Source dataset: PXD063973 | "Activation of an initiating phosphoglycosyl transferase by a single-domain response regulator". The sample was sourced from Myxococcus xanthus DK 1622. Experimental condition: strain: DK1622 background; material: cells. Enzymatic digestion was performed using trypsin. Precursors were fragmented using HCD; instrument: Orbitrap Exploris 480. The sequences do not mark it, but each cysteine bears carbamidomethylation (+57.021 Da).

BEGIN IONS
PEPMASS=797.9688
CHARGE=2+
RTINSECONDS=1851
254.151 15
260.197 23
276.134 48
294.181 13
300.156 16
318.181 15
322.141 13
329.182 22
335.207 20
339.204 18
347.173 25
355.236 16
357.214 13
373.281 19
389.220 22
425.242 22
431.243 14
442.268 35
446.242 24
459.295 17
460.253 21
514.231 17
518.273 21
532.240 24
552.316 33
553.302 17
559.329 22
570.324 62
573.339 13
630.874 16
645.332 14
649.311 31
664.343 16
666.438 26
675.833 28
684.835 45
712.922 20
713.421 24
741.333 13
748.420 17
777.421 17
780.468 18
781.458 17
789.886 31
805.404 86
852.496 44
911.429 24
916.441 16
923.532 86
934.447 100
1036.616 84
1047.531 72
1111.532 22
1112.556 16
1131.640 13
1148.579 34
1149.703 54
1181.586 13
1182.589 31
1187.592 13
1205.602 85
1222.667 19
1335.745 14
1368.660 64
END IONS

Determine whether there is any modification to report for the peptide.
None to report.

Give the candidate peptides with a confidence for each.
* VAFQLLAADHGVILK	very strong

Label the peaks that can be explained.
260.197 -> y2, 318.181 -> b3, 347.173 -> int AFQ, 355.236 -> int QLL, 373.281 -> y3, 389.220 -> int FQL, 446.242 -> b4, 460.253 -> int AFQL, 559.329 -> b5, 630.874 -> y12-NH3^2, 666.438 -> y6, 712.922 -> y13^2, 713.421 -> y13^2 13C, 781.458 -> y7, 852.496 -> y8, 923.532 -> y9, 1036.616 -> y10, 1149.703 -> y11, 1222.667 -> b12, 1335.745 -> b13

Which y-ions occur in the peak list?
y2, y3, y6, y7, y8, y9, y10, y11 and y13.

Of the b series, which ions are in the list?
b3, b4, b5, b12 and b13.

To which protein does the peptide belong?
Adenylate cyclase (MXAN_3956, Q1D5D7), residues 215 to 229.

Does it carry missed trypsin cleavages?
No, none.